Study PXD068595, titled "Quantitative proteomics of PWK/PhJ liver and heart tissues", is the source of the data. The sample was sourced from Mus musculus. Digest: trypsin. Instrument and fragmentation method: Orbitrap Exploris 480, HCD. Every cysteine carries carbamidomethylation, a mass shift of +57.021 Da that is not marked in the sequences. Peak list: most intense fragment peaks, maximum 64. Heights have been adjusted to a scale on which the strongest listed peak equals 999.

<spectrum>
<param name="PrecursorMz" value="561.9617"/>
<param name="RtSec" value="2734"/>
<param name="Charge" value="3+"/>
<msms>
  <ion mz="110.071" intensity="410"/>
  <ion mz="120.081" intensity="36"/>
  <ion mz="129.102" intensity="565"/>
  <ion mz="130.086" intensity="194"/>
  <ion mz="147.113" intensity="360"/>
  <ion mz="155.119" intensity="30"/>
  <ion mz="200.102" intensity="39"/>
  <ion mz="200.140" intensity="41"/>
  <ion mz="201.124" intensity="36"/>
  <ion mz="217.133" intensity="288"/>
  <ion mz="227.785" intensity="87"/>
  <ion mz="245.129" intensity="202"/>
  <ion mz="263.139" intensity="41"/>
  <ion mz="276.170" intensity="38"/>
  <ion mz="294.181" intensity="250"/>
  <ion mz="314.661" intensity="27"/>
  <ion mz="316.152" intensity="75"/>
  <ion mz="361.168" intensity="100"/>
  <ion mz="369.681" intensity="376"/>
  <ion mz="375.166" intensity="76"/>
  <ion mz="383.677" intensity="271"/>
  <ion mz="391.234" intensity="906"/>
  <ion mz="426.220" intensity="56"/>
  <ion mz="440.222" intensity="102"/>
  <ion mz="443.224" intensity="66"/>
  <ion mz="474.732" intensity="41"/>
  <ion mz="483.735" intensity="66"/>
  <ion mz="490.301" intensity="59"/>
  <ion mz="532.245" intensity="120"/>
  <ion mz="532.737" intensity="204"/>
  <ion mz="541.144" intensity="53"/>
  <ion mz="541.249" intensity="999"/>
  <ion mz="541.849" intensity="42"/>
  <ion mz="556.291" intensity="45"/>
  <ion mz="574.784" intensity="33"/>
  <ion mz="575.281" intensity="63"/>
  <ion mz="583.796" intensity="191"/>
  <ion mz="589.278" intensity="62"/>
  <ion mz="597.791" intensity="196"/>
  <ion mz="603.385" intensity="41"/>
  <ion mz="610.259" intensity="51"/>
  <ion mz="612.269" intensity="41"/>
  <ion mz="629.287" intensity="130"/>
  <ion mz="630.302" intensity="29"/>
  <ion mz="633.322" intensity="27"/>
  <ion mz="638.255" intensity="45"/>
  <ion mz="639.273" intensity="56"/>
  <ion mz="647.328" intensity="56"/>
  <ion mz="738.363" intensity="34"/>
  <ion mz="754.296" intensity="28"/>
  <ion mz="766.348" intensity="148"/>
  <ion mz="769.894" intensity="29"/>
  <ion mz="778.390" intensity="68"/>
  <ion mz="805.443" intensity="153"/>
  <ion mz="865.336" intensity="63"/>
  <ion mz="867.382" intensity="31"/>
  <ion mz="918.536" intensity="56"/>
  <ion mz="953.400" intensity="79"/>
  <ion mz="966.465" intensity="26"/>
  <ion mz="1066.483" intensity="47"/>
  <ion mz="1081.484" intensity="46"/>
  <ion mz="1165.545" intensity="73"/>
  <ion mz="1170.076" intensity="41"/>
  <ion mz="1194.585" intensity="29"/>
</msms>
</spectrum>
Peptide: KAQDEGHLSDIVPFK (99%)
Modified residues: none
Theoretical neutral mass: 1682.8628 Da
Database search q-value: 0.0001
Protein: Trifunctional enzyme subunit beta, mitochondrial (Hadhb, Q99JY0)
Species: Mus musculus
Observed mass: 1682.863 Da
Explained peaks: 541.249 b10++ | 391.234 y3 | 129.102 y1-H2O | 110.071 immonium H | 147.113 y1 | 217.133 int(PF-CO) | 383.677 b7++ | 294.181 y2 | 532.737 b10-NH3++ | 245.129 int(PF) | 597.791 b11++ | 130.086 y1-NH3 | 805.443 y7 | 766.348 b7 | 629.287 b6 | 532.245 b10-H2O++ | 440.222 b8++ | 375.166 b7-NH3++ | 316.152 int(LSD) | 778.390 y14++ | 483.735 b9++ | 443.224 b4 | 589.278 b11-NH3++ | 490.301 y4 | 918.536 y8 | 647.328 b12++ | 1081.484 b10 | 556.291 precursor-NH3+++ | 474.732 b9-H2O++ | 603.385 y5 | 200.140 b2 | 612.269 b6-NH3 | 200.102 int(AQ) | 276.170 y2-H2O | 120.081 immonium F | 201.124 int(LS) | 1194.585 b11 | 966.465 b9